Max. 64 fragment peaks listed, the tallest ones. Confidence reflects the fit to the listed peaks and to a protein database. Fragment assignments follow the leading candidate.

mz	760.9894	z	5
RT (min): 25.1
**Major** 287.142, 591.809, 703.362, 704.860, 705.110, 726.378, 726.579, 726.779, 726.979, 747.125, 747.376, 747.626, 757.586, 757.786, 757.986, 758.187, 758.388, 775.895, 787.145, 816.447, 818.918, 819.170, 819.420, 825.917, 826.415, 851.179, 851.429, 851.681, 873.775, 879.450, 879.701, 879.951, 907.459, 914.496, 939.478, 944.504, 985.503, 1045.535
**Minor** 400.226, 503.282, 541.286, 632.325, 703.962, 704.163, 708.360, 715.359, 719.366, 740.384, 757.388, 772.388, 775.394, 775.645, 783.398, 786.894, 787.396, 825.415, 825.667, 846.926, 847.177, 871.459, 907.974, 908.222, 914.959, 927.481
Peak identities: y4 (503.282), y5 (632.325), y6 (703.362), y7 (816.447), y8 (944.504), y9(2+) (541.286), y10(2+) (591.809), y21(3+) (783.398), y22(3+) (826.415), y26(3+) (939.478), y33(5+) (726.378), b2 (287.142), b3 (400.226), b6 (772.388), b7 (871.459), b8 (985.503), b24(3+) (873.775), b25(3+) (907.459), y8-NH3 (927.481), y13-H2O(2+) (747.376), parent-H2O(5+) (757.388), parent-NH3(5+) (757.586), y33(5+)+i (726.579), y33(5+)+2i (726.779), y33(5+)+3i (726.979), parent-NH3(5+)+i (757.786), parent-NH3(5+)+2i (757.986), parent-NH3(5+)+3i (758.187)
Best match: [+42.0106]-MLLEKDVNPGGKEETPGQRPAVTETHQLAELNEK
Confidence: 0.90
Modifications: acetylation on the N-terminus | Elemental formula: C162H266N46O57S | Calculated mass: 3799.9051 Da | Precursor error: +1.5 ppm | Matched intensity: 46% | Organism: Homo sapiens | Precursor neutral mass: 3799.911 Da | Order not fixed by the main ion series: E4-D6, P9-K12, E14-E24, L31-K34

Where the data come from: organism=Homo sapiens. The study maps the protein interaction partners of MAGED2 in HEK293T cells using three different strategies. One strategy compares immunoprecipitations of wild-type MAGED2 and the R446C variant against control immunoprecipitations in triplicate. Fragmentation = HCD.